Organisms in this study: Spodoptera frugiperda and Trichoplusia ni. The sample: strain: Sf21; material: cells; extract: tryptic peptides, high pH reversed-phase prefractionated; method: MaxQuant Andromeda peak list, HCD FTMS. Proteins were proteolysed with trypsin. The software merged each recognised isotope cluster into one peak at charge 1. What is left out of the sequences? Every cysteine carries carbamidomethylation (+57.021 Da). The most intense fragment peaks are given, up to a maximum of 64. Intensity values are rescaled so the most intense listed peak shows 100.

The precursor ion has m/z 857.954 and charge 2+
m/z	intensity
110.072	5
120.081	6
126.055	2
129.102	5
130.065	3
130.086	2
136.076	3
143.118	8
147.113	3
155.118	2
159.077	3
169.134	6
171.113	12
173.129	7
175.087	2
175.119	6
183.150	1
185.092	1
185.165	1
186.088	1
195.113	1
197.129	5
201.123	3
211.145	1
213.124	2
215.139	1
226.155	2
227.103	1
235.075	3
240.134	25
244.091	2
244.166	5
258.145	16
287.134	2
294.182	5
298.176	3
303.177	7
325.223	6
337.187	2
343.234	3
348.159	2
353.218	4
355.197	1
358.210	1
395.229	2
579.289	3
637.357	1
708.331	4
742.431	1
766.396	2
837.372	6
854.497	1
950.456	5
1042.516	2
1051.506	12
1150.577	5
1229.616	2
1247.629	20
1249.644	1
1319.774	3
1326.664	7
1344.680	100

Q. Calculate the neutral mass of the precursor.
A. The expression (m/z − 1.00728) × 2 evaluates to 1713.893 Da.

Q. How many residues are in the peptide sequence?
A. The peptide is 15 residues long.

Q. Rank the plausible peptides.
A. VASIPPVTLEEFEQR (prob. 99%)

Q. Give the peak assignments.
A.
imm F 120.08
a2+ 143.12
internal AS 159.08
internal PV-CO 169.13
b2+ 171.11
internal SI-CO 173.13
y1+ 175.12
internal IP-CO 183.15
internal PP 195.11
internal PV 197.13
internal SI 201.12
internal IP 211.15
internal TL 215.14
b3-H2O+ 240.13
b3+ 258.15
internal PPV 294.18
internal SIP 298.18
y2+ 303.18
b4-H2O+ 353.22
internal SIPP 395.23
y4+ 579.29
internal PPVTLE 637.36
y5+ 708.33
y6+ 837.37
y7+ 950.46
y8+ 1051.51
y9+ 1150.58
y10-H2O+ 1229.62
y10+ 1247.63
y11-H2O+ 1326.66
y11+ 1344.68